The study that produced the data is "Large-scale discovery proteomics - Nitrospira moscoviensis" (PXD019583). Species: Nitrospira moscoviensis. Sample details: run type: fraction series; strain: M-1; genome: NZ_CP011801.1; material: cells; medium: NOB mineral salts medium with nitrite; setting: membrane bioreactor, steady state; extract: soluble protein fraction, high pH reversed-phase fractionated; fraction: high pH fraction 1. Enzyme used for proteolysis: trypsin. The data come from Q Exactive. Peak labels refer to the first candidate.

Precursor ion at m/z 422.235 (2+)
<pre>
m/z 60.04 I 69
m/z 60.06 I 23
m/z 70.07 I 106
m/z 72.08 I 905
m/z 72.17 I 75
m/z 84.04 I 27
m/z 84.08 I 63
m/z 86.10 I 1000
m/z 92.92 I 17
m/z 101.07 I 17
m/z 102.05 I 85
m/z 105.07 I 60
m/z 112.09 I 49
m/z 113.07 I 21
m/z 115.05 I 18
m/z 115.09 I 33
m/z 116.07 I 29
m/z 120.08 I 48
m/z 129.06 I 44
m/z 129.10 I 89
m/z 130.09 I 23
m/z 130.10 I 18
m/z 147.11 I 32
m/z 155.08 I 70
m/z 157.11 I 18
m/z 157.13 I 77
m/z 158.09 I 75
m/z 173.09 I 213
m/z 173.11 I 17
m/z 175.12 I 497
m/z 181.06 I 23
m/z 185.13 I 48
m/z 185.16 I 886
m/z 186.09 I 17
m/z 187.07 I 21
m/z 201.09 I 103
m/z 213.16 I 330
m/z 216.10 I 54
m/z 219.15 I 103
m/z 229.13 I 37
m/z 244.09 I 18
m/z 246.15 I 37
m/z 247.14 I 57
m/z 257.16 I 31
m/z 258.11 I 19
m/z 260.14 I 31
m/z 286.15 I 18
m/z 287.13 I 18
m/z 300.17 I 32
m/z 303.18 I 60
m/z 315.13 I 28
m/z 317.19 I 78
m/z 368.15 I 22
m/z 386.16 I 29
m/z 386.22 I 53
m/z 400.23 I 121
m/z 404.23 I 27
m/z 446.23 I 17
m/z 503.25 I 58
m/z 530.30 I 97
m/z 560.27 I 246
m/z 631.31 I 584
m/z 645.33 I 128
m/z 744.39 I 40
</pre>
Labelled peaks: 175.12 (y1+), 246.15 (y2+), 317.19 (y3+), 446.23 (y4+), 503.25 (y5+), 560.27 (y6+), 631.31 (y7+), 744.39 (y8+), 213.16 (b2+), 157.11 (y1-H2O+), 158.09 (y1-NH3+), 229.13 (y2-NH3+), 300.17 (y3-NH3+), 185.16 (a2+), 101.07 (int. AG-CO), 115.05 (int. GG), 129.06 (int. AG), 157.13 (int. LA-CO), 173.09 (int. EA-CO), 185.13 (int. LA), 186.09 (int. AGG), 187.07 (int. GE), 201.09 (int. EA), 244.09 (int. GGE), 258.11 (int. GEA), 315.13 (int. AGGE), 72.08 (imm V), 84.04 (imm E-H2O), 86.10 (imm L/I), 102.05 (imm E), 112.09 (imm R-NH3)
Best candidate: VLAGGEAAR, 99%
Modifications: none
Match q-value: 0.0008
From protein: Lipoprotein (NITMOv2_0841, A0A0K2G8H7)
Position in protein: 121-129
Taxon: Nitrospira moscoviensis
Measured neutral mass: 842.455 Da